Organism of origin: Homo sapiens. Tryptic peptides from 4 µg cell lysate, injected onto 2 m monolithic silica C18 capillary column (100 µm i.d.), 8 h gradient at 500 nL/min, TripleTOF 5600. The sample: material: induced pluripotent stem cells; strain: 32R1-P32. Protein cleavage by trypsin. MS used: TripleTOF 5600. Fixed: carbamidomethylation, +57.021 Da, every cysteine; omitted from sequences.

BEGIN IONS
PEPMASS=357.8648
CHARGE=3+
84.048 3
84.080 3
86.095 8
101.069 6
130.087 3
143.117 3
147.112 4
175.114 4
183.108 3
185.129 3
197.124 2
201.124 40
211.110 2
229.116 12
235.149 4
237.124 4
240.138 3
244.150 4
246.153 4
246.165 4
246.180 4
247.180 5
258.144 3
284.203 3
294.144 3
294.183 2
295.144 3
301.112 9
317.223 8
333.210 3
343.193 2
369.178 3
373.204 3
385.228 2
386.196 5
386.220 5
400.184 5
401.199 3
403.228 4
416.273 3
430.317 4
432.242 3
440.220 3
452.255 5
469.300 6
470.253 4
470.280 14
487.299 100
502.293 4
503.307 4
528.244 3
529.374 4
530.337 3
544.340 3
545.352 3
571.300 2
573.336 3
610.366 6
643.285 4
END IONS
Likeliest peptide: NGEVQNLAVK
Estimated probability: 90%
Not ruled out: -
Modified residues: none
Calculated monoisotopic mass: 1070.5720 Da
Precursor error: +0.5 ppm
Share of listed intensity explained: 14%
Backbone bonds with an ion: 6 of 9
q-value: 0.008
Neutral mass: 1070.573 Da
Fragment assignments: 84.080 imm(K-NH3) | 86.095 imm(L/I) | 130.087 y1-NH3 | 147.112 y1 | 246.180 y2 | 301.112 b3 | 317.223 y3 | 400.184 b4 | 528.244 b5 | 544.340 y5